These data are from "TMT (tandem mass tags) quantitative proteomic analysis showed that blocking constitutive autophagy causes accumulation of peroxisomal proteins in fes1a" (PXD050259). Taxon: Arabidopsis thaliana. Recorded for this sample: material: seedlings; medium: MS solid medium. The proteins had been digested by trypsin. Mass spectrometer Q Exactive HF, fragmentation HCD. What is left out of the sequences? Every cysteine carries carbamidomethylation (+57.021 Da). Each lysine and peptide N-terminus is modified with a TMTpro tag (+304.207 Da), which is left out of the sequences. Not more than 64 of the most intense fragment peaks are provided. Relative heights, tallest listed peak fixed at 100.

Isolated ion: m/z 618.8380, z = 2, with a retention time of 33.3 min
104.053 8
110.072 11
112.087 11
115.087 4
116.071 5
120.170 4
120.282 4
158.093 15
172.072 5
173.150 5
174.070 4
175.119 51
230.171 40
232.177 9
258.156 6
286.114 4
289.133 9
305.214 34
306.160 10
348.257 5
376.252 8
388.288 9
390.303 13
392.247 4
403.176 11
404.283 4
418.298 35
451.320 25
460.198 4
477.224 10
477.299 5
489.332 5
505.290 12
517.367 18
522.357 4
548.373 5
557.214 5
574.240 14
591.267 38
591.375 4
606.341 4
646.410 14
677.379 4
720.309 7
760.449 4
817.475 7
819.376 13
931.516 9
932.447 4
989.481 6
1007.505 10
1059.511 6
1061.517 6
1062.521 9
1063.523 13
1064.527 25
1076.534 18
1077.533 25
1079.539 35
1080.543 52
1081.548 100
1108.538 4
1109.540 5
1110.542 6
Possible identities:
1) LVENGNMR - 0.99
Formula: C45[13C]7H90N14[15N]2O16S; Share of listed intensity explained: 39%; Bonds covered: 7 of 7; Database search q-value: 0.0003; Neutral mass: 1235.661 Da
Peak labels:
  175.119 y1
  591.267 y5
  418.298 b1
  305.214 intact tag
  517.367 b2
  158.093 y1-NH3
  646.410 b3
  574.240 y5-NH3
  819.376 y7
  390.303 a1
  112.087 imm. R-NH3
  403.176 y3-NH3
  477.224 y4
  306.160 y2
  289.133 y2-NH3
  931.516 b6
  104.053 imm. M
  720.309 y6
  817.475 b5
  760.449 b4
  286.114 int NGN
  460.198 y4-NH3